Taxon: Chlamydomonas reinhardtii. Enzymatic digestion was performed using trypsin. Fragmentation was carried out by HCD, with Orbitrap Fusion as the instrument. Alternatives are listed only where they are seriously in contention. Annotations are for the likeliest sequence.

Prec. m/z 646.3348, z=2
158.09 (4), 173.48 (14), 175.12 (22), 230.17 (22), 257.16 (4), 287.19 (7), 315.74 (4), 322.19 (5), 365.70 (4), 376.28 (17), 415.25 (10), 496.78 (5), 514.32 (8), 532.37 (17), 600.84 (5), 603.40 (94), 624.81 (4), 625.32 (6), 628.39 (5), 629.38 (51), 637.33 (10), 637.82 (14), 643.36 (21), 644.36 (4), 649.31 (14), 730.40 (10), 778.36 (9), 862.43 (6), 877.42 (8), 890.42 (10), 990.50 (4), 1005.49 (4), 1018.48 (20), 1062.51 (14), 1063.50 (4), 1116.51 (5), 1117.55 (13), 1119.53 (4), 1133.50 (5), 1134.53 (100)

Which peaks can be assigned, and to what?
y1 +R 175.12, y5 649.31, y6 +E 778.36, y7 +V 877.42, y8 +Q 1005.49, b1 +(tmt)-G 287.19, b2 +Q 415.25, b3 +V 514.32, b4 +E 643.36, b5 +S 730.40, b6 +C(cam) 890.42, b7 +Q 1018.48, b8 +V 1117.55, y1-NH3 158.09, y2-NH3 257.16, a6 862.43, p-H2O++ 637.33, p-NH3++ 637.82, whole tag 230.17

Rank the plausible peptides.
(tmt)-GQVESC(cam)QVR (0.99)